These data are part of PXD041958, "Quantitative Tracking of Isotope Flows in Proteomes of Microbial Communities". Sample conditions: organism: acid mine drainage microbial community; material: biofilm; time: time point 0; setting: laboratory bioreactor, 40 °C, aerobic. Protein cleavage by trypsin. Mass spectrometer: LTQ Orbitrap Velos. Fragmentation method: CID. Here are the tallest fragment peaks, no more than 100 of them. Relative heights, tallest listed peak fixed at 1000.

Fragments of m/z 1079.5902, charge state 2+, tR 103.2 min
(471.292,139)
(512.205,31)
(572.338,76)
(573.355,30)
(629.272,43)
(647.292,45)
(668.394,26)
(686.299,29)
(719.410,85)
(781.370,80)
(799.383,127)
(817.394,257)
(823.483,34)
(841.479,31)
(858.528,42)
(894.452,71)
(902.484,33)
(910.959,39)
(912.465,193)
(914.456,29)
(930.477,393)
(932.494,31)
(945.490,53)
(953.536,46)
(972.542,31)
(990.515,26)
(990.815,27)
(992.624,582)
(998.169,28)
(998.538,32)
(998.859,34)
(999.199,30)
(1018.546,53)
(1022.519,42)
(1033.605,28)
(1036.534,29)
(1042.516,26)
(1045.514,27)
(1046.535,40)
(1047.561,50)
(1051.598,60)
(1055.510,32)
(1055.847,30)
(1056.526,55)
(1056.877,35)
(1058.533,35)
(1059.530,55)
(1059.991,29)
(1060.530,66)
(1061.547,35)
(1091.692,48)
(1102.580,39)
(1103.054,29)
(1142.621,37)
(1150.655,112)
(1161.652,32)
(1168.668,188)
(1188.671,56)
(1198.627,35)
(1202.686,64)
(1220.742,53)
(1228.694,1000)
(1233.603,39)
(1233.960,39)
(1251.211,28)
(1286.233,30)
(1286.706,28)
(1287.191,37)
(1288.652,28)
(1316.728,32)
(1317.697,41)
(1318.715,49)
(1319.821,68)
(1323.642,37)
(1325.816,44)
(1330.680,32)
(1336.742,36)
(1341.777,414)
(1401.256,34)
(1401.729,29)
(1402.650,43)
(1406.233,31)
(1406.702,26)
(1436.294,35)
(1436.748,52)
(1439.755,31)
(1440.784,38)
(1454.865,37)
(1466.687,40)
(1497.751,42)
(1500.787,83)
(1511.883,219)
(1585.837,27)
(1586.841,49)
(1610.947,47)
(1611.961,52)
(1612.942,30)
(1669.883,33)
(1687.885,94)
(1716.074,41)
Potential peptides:
- STETEVGIIPIDAIFTPINK (confidence 90%)
Modifications: none | Theoretical neutral mass: 2157.1569 Da | Error: +4.1 ppm | Matched intensity: 47% | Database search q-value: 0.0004 | Residues the ladder does not order: S1-E5, P10-I11, D12-I14, P17-K20
Annotated peaks:
- 471.292: y4
- 572.338: y5
- 719.410: y6
- 1018.546: y9
- 1228.694: y11
- 1341.777: y12
- 1454.865: y13
- 1511.883: y14
- 1610.947: y15
- 647.292: b6
- 817.394: b8
- 930.477: b9
- 1439.755: b14
- 1586.841: b15
- 1687.885: b16
- 629.272: b6-H2O
- 686.299: b7-H2O
- 799.383: b8-H2O
- 912.465: b9-H2O
- 1669.883: b16-H2O
- 902.484: a9
- 1611.961: y15 isotope